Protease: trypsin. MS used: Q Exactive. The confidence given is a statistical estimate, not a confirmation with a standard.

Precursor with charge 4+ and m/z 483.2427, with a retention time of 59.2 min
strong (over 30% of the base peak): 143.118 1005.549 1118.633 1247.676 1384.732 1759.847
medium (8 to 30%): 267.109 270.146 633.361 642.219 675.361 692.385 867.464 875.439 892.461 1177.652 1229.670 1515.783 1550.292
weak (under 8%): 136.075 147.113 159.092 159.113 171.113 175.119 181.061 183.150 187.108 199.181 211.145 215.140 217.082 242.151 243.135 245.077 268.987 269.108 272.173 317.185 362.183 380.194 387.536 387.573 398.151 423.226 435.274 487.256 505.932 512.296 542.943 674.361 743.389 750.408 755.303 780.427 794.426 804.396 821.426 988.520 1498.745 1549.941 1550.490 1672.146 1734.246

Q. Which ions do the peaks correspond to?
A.
1384.732	y11+
1247.676	y10+
1118.633	y9+
143.118	a2+
1759.847	y14+
1005.549	y8+
892.461	y7+
1515.783	y12+
1229.670	y10-H2O+
692.385	y5+
875.439	y7-NH3+
267.109	int HE
675.361	y5-NH3+
245.077	int DE
217.082	int DE-CO
175.119	y1+
136.075	Imm-Y
269.108	int MH
171.113	b2+
398.151	int EMH
512.296	y4-NH3+
505.932	y12+++
272.173	y2+
215.140	int EI-CO
988.520	y8-NH3+
804.396	y6-NH3+
1498.745	y12-NH3+
243.135	int EI
362.183	int HEI-H2O
380.194	int HEI
821.426	y6+

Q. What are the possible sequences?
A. GLDEMHEIIAEYTRPR (99%)

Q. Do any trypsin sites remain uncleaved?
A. Missed sites: 0.

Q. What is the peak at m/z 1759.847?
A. The peak at m/z 1759.847 comes from y14+, that is, the last 14 residues (DEMHEIIAEYTRPR), charge 1+.

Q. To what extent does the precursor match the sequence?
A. +0.1 ppm, based on a calculated m/z of 483.2426.